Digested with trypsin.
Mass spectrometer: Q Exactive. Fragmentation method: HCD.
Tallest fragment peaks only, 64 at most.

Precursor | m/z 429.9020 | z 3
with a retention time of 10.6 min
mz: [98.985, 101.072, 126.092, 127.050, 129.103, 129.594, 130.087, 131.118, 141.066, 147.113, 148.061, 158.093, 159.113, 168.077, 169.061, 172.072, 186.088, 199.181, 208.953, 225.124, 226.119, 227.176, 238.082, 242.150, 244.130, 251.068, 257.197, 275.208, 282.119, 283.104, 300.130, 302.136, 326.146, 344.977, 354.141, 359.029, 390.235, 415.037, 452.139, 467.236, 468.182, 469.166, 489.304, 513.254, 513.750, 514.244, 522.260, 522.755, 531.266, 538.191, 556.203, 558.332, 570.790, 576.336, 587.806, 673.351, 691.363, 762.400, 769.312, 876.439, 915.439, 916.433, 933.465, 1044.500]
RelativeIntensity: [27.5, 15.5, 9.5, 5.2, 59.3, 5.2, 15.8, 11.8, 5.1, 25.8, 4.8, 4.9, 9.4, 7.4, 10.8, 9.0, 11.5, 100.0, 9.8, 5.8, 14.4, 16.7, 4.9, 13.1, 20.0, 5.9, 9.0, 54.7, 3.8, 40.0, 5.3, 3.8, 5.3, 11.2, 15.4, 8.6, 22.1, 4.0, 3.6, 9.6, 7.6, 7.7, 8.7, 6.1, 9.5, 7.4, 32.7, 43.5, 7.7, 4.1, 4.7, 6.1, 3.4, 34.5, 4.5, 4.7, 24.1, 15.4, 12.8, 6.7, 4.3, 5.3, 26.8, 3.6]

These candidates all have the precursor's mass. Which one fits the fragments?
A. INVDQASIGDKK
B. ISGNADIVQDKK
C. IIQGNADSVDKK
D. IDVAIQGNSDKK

C (IIQGNADSVDKK). How many b and y ions does each candidate match? 4 for A, 4 for B, 13 for C and 4 for D.

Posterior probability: 99%
Fragment ions:
ion	m/z
y1	147.113
y2	275.208
y3	390.235
y4	489.304
y5	576.336
y6	691.363
y7	762.400
y8	876.439
y9	933.465
y9++	467.236
y10++	531.266
y11++	587.806
b2	227.176
y1-H2O	129.103
y1-NH3	130.087
y2-H2O	257.197
y2-NH3++	129.594
y6-H2O	673.351
y9-NH3	916.433
y10-NH3	1044.500
y10-H2O++	522.260
y10-NH3++	522.755
a2	199.181
int(QG-CO)	158.093
int(GN)	172.072
int(QG)	186.088
int(IQ)	242.150
int(DK)	244.130
int(QGN)	300.130
int(DSV)	302.136
imm(Q)	101.072